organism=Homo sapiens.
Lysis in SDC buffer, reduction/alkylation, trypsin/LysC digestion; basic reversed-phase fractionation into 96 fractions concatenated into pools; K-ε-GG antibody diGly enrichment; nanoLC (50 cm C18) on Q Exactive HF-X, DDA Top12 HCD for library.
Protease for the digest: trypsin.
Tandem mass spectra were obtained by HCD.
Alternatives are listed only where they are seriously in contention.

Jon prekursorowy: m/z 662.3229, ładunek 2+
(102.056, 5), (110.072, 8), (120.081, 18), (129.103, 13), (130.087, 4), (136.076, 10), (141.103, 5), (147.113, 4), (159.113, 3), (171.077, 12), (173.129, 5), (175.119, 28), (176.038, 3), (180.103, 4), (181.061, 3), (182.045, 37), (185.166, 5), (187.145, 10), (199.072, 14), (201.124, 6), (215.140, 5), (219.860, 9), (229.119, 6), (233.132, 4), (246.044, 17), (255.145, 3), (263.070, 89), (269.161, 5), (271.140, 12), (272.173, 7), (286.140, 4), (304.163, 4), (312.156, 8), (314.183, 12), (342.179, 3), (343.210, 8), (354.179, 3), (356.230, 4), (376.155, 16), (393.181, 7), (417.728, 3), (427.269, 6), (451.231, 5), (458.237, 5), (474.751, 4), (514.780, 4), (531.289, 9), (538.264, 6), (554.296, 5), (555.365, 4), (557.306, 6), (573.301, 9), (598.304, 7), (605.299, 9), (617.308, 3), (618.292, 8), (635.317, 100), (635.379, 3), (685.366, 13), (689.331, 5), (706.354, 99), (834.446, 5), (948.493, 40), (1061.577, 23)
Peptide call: DM(ox)LK(gg)APSFER
Posterior probability: 0.99
Other contenders: nothing close
Modified residues: oxidation on M2 and a diglycine remnant of ubiquitin on K4 | Intensity explained: 64% | Bonds covered: 8 of 9 | Protein: Probable C-mannosyltransferase DPY19L4 (DPY19L4, Q7Z388) | Protein positions: 105-114 | Taxon: Homo sapiens | Neutral mass: 1322.631 Da
Fragment assignments: y(5) = 635.32; y(6) = 706.35; b(2) = 263.07; y(7) = 948.49; y(1) = 175.12; y(8) = 1061.58; immonium F = 120.08; b(3) = 376.16; b(2)-CH4SO = 199.07; internal K(gg)A = 314.18; y(8)^2+ = 531.29; b(3)-CH4SO = 312.16; b(4) = 618.29; internal LK(gg)A = 427.27; y(4) = 538.26; y(3) = 451.23; immonium E = 102.06; b(4)-CH4SO = 554.30; b(5) = 689.33; internal LK(gg) = 356.23; y(7)^2+ = 474.75; y(2) = 304.16; y(5)-H2O = 617.31